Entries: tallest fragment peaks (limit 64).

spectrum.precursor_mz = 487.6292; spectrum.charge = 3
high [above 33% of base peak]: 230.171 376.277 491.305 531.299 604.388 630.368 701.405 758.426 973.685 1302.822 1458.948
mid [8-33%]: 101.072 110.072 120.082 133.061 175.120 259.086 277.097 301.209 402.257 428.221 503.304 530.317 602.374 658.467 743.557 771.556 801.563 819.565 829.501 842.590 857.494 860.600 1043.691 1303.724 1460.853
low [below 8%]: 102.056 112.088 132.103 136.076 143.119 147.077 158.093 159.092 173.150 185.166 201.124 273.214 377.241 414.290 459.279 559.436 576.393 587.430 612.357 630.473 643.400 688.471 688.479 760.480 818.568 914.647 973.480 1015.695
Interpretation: [+229.1629]-ATEVAGVIDK[+229.1629] - 99%
Calculated mass: 1459.8652 Da
Precursor error: +0.4 ppm
Matched intensity: 55%
Bond coverage: 9 of 9
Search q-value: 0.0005
From protein: H-NS histone family protein (H16_B2256, Q0JYY6)
Location: 23-32
Taxon: Cupriavidus necator
Matched peaks: 376.277 is y1; 491.305 is y2; 604.388 is y3; 760.480 is y5; 530.317 is y8++; 301.209 is b1; 402.257 is b2; 531.299 is b3; 630.368 is b4; 701.405 is b5; 758.426 is b6; 857.494 is b7; 612.357 is b4-H2O; 273.214 is a1; 503.304 is a3; 602.374 is a4; 829.501 is a7; 102.056 is imm E; 230.171 is intact tag

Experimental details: The sample was obtained from Cupriavidus necator H16. Proteins were cut into peptides with trypsin. Acquisition was done on Q Exactive. Peaks come from MaxQuant's processed lists, in which most multiply charged fragments are given as 1+.